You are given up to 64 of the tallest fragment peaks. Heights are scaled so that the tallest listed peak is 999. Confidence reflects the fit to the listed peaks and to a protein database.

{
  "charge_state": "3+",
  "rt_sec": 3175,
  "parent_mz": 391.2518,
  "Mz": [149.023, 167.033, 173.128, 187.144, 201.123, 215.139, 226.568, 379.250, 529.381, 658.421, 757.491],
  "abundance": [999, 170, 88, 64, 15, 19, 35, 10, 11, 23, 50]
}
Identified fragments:
- 529.38: y4
- 658.42: y5
- 757.49: y6
- 379.25: y6(2+)
- 201.12: b2
- 173.13: a2
Best hit: TVTIVELIKR - probable
Elemental formula: C53H98N14O15
Precursor mass error: -0.0 ppm
Share of listed intensity explained: 13%
Bond coverage: 4 of 9
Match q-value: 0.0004
Observed mass: 1170.734 Da
Order taken from the database: T1-V2, T3-I4, L7-R10

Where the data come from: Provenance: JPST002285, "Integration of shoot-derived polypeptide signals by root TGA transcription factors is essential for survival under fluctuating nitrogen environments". The sample was taken from Arabidopsis thaliana. Co-immunoprecipitation proteomics from Arabidopsis analysed on an Orbitrap Exploris 480. The digesting enzyme was trypsin. Mass spectrometer Orbitrap Exploris 480, fragmentation HCD.